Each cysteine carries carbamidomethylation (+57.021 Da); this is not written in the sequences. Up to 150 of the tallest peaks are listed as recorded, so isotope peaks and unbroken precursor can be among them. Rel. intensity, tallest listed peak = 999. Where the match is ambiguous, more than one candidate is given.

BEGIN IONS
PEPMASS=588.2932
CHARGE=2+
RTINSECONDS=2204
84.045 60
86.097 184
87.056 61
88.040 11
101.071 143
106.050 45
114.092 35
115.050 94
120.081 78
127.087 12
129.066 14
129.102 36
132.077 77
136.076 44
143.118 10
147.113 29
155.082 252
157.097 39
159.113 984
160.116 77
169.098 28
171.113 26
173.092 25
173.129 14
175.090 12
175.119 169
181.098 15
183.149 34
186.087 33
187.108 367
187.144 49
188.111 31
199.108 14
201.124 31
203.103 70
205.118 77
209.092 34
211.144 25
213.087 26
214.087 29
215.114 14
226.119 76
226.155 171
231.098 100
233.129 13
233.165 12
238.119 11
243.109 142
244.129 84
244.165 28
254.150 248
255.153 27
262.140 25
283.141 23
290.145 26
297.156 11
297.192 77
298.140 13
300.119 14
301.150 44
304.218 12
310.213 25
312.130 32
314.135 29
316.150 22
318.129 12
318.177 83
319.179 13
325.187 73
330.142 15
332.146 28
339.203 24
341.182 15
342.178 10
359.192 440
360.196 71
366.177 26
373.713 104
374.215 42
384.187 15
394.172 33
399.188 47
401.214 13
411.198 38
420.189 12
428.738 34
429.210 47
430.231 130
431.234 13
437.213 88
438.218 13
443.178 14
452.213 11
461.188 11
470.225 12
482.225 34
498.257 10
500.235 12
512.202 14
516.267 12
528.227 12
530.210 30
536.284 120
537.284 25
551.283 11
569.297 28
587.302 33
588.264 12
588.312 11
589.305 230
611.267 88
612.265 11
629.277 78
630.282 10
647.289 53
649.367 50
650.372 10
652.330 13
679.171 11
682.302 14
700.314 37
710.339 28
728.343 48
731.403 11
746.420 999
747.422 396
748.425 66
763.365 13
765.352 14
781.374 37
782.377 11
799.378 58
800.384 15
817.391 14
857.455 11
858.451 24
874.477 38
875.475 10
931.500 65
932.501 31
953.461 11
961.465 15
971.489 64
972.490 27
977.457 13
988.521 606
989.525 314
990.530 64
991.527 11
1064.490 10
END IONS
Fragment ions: y1+ +S 106.050, y2+ +V 205.118, y3+ +G 262.140, y4+ +P 359.192, y5+ +A 430.231, b2+ +TE 231.098, b3+ +T 332.146, b4+ +E 461.188, b6+ +SV 647.289, b8+ +VA 817.391, y1-H2O+ 88.040, y2-H2O+ 187.108, y3-H2O+ 244.129, y4-H2O+ 341.182, b2-H2O+ 213.087, b3-H2O+ 314.135, b4-H2O+ 443.178, b5-H2O+ 530.210, b6-H2O+ 629.277, b7-H2O+ 728.343, b8-H2O+ 799.378, b10-H2O+ 953.461, a2+ 203.103, int. APG 226.119, int. PGV 254.150, int. ESV-H2O 298.140, int. TES-H2O 300.119, int. ESV 316.150, int. TES 318.129, int. VAPG 325.187, imm E-H2O 84.045, y2-H2O+ isotope 188.111, int. PGV isotope 255.153, y4+ isotope 360.196, y5+ isotope 431.234, b6-H2O+ isotope 630.282, b8-H2O+ isotope 800.384
Candidate sequences:
  TETESVVAPGVS	99%
Calculated mass: 1174.5717 Da; Bonds covered: 9 of 11; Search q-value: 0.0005; From protein: 1-deoxy-D-xylulose-5-phosphate synthase (dxs, P73067); Protein positions: 629-640; Taxon: Synechocystis sp.; Residues whose order the peaks leave open: T1-E2, S5-V6
Probably mixed in: SVGGQPIVFDR, charge 2, m/z 587.81; its peaks: y1+ 175.119, y2+ 290.145, b4+ 301.150, b5+ 429.210, y3+ 437.213, y4+ 536.284, y5+ 649.367, y6+ 746.420, y7+ 874.477, y8+ 931.500, y9+ 988.521

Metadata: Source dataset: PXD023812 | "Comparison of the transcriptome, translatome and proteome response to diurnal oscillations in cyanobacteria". Sample source (organism): Synechocystis sp. PCC 6803 substr. GT-I. Experimental condition: strain: PCC 6803 substrain GT-I; material: cells; medium: BG-11; setting: turbidostat photobioreactor, artificial day-night light regime, 7% CO2. Peptides were produced with trypsin as the protease. Peptides were fragmented with HCD and the spectra were recorded on Q Exactive HF.